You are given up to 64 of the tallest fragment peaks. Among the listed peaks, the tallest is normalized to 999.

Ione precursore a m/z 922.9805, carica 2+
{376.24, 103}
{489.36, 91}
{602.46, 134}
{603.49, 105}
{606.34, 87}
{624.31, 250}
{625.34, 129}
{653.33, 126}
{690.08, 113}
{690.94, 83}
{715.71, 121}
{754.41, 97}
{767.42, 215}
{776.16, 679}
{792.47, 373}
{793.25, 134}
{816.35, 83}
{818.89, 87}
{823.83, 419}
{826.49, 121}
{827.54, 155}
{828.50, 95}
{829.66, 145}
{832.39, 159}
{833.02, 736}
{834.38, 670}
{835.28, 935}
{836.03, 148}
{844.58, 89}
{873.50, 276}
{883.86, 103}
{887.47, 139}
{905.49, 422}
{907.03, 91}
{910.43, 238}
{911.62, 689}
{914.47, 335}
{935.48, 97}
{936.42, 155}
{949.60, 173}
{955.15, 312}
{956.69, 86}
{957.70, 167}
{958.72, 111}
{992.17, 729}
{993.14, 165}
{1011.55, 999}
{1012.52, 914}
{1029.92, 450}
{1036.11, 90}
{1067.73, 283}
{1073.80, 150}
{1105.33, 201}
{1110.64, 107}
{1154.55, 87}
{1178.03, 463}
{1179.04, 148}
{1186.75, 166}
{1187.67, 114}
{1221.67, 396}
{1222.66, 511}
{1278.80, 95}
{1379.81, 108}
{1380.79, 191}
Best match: [+229.1629]-YLQEFTPLGTGGGLY, 0.55 or other, 0.45
Observed mass: 1843.946 Da
Fragment ions: 606.34 (a3+); 624.31 (y7+); 625.34 (y7+ M+1); 834.38 (y9+); 910.43 (b5+); 914.47 (precursor-H2O++); 935.48 (y10+); 1011.55 (b6+); 1221.67 (b8+); 1278.80 (b9+); 1379.81 (b10+)

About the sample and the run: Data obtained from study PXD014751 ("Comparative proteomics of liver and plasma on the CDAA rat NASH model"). This one is from Rattus norvegicus. Peptides were produced with trypsin as the protease. Precursors were fragmented using CID; instrument: Orbitrap Fusion Lumos. Fragments were measured at unit resolution, so match them within 0.5 m/z.